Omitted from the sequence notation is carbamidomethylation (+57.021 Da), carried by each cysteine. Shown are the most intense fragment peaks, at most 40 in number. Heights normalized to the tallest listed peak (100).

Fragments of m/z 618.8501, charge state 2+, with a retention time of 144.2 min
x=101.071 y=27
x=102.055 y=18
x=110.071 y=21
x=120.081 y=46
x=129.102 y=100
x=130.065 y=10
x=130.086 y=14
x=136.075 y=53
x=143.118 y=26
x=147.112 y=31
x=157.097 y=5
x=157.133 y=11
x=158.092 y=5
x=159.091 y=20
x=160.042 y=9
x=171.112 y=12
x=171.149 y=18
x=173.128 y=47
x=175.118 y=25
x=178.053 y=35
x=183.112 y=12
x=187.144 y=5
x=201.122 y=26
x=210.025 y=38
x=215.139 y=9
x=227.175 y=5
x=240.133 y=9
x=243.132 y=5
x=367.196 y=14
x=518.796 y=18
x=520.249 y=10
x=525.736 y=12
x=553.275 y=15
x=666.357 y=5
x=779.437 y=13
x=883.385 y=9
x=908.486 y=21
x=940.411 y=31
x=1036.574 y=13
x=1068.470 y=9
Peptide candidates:
1) SLKELLWGYK [very strong]
Theoretical neutral mass: 1235.6914 Da
Precursor error: -4.7 ppm
Explained intensity: 53%
Observed mass: 1235.686 Da
Peak labels: 129.102 (y1-H2O); 136.075 (immonium Y); 173.128 (a2); 147.112 (y1); 201.122 (b2); 908.486 (y7); 159.091 (immonium W); 102.055 (immonium E); 518.796 (y8 2+); 553.275 (y4); 367.196 (y3); 130.086 (y1-NH3); 779.437 (y6); 1036.574 (y8); 183.112 (b2-H2O); 520.249 (internal LWGY); 666.357 (y5)

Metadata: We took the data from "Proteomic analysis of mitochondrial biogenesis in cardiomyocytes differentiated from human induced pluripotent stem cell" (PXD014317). The study's record names Homo sapiens and Mus musculus. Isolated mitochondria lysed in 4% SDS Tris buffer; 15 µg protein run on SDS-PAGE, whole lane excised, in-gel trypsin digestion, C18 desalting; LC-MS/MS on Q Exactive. Conditions of this sample: material: heart; time: adult (90 days); extract: mitochondria-enriched protein extract. Digested with trypsin. Instrument used: Q Exactive.